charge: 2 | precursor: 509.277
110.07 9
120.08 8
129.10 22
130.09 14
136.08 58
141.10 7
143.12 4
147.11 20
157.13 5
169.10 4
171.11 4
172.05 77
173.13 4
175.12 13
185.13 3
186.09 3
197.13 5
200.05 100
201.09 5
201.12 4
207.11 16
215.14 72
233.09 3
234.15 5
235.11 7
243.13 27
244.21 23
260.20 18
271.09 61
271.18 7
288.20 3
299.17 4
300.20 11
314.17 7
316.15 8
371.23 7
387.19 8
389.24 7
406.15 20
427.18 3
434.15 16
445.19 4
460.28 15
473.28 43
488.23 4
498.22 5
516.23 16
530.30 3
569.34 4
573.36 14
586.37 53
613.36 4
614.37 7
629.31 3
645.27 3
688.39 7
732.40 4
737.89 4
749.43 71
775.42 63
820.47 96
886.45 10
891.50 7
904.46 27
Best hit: LESDIAELK (99%)
Chemical formula: C44H76N10O17
Theoretical neutral mass: 1016.5390 Da
Stretches of unproven order: none
Peak identities: 129.10 = y1-H2O; 130.09 = y1-NH3; 147.11 = y1; 215.14 = a2; 243.13 = b2; 260.20 = y2; 314.17 = internal IAE; 316.15 = internal SDI; 371.23 = y3-H2O; 387.19 = internal SDIA; 389.24 = y3; 427.18 = b4-H2O; 445.19 = b4; 460.28 = y4; 573.36 = y5; 629.31 = b6; 688.39 = y6; 775.42 = y7; 886.45 = y8-H2O; 904.46 = y8

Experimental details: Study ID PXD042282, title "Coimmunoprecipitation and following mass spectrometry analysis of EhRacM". Sample: Entamoeba histolytica HM-1:IMSS. Experimental condition: strain: HM-1:IMSS; material: trophozoites; genotype: empty vector (pEhEx-HA mock); treatment: DSP crosslinking; medium: BIS medium; extract: anti-HA co-immunoprecipitation eluate. Protease used: trypsin. Instrument | Orbitrap Fusion Lumos.